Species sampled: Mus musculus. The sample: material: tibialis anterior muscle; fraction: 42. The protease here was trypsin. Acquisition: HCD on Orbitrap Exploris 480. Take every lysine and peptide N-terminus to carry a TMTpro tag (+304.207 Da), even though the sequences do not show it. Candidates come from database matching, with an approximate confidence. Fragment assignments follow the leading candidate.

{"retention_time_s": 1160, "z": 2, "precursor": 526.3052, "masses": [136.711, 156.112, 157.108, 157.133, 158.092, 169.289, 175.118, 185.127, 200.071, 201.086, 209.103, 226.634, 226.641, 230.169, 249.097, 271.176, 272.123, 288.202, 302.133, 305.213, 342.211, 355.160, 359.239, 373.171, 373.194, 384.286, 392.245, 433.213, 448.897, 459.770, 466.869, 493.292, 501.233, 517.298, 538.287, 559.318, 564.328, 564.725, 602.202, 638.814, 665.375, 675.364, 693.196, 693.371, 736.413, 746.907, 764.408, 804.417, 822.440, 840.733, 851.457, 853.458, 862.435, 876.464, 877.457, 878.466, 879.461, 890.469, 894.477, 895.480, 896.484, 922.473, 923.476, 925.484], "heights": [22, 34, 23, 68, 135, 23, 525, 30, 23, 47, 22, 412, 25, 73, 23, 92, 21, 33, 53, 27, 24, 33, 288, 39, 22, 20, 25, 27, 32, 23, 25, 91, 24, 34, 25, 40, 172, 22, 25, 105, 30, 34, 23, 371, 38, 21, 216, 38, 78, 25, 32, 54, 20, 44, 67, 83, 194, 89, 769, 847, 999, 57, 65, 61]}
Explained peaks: 175.118: y1 +R | 288.202: y2 +L | 359.239: y3 +A | 559.318: y5 +AE | 392.245: b1 +S | 493.292: b2 +T | 564.328: b3 +A | 693.371: b4 +E | 764.408: b5 +A | 157.108: y1-H2O | 158.092: y1-NH3 | 271.176: y2-NH3 | 342.211: y3-NH3 | 675.364: b4-H2O | 665.375: a4 | 736.413: a5 | 517.298: prec-H2O++ | 272.123: internal AEA | 302.133: internal TAE | 373.171: internal TAEA | 305.213: whole tag
Sequence: STAEALR
ID confidence: 99%
PTMs: only the fixed ones
Chemical formula: C38[13C]7H79N11[15N]2O15
Calculated mass: 1050.5994 Da
Precursor mass error: -3.4 ppm
Intensity explained: 33%
Backbone bonds with an ion: 6 of 6
Protein: Protein mono-ADP-ribosyltransferase PARP3 (Parp3, Q3ULW8)
Residues: 29-35
Stretches of unproven order: none